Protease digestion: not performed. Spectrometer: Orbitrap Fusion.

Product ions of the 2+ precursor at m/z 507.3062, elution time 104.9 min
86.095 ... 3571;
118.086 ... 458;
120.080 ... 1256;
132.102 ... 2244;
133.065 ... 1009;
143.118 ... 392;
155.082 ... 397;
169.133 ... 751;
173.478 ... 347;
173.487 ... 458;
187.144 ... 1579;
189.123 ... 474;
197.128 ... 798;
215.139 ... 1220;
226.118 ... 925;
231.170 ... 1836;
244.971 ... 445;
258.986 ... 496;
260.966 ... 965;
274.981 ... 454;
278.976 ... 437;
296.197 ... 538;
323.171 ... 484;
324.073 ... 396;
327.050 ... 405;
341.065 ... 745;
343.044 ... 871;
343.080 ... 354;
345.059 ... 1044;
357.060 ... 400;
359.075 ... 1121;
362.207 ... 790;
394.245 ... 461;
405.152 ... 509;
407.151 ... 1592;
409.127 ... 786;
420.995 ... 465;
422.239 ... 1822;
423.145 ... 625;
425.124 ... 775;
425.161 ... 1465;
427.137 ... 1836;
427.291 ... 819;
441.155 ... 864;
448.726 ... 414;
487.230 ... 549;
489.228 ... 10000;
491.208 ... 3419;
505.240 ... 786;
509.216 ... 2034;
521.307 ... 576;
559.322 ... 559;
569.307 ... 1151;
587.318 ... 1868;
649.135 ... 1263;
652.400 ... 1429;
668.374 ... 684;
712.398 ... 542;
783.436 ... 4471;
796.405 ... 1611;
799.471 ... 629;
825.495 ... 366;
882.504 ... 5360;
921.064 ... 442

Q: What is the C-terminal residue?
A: Leucine or isoleucine, L/I.

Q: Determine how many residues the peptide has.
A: 10 residues.

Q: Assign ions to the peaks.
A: y(1) at 132.102 | y(2) at 231.170 | y(4) at 427.291 | y(7) at 652.400 | y(8) at 799.471 | b(2) at 215.139 | b(3) at 362.207 | b(6) at 587.318 | b(8) at 783.436 | b(9) at 882.504 | b(2)-H2O at 197.128 | b(6)-H2O at 569.307 | a(2) at 187.144 | a(6) at 559.322 | int. PGA at 226.118 | int. PVV at 296.197 | int. PGAP at 323.171 | int. PGAPV at 422.239 | int. PGAPVV at 521.307 | Imm-L/I at 86.095 | Imm-F at 120.080

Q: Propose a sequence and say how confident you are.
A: TLFPGAPVVL
Posterior probability: 99%